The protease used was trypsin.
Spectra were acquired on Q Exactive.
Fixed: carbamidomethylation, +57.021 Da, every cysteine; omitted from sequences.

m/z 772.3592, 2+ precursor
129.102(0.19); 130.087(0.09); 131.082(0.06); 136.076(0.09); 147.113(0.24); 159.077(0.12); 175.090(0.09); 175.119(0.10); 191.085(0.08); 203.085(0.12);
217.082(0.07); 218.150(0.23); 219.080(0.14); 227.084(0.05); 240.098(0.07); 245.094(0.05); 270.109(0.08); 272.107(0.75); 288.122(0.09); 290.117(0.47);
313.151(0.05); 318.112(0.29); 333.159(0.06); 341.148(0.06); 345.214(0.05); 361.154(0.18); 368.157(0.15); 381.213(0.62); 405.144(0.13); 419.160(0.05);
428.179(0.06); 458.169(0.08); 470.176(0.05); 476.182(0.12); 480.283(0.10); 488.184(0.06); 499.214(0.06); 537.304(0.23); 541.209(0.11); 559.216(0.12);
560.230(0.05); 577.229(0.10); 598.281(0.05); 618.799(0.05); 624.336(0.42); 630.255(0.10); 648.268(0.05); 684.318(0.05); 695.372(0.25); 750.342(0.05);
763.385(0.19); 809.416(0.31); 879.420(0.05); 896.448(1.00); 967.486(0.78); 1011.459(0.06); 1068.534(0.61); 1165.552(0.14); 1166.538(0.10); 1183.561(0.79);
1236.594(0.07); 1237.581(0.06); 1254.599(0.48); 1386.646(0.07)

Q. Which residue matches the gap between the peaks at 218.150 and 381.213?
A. Between the peaks lies a gap of 163.063, matching tyrosine (Y), for which the residue mass is 163.063.

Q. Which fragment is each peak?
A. 147.113: y(1), 218.150: y(2), 381.213: y(3), 480.283: y(4), 537.304: y(5), 624.336: y(6), 695.372: y(7), 809.416: y(8), 896.448: y(9), 967.486: y(10), 1068.534: y(11), 1183.561: y(12), 1254.599: y(13), 159.077: b(2), 290.117: b(3), 361.154: b(4), 476.182: b(5), 577.229: b(6), 648.268: b(7), 129.102: y(1)-H2O, 130.087: y(1)-NH3, 879.420: y(9)-NH3, 1165.552: y(12)-H2O, 1166.538: y(12)-NH3, 1236.594: y(13)-H2O, 1237.581: y(13)-NH3, 618.799: y(13)-H2O 2+, 684.318: y(14)-H2O 2+, 272.107: b(3)-H2O, 458.169: b(5)-H2O, 559.216: b(6)-H2O, 630.255: b(7)-H2O, 131.082: a(2), 333.159: a(4), 175.090: internal MA-CO, 191.085: internal SM-CO, 203.085: internal MA, 217.082: internal DT, 219.080: internal SM, 270.109: internal ADT-H2O, 288.122: internal ADT, 318.112: internal MAD, 405.144: internal SMAD, 419.160: internal MADT, 136.076: immonium Y

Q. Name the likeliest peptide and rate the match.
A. ASMADTASNASGVYAK (prob. 99%)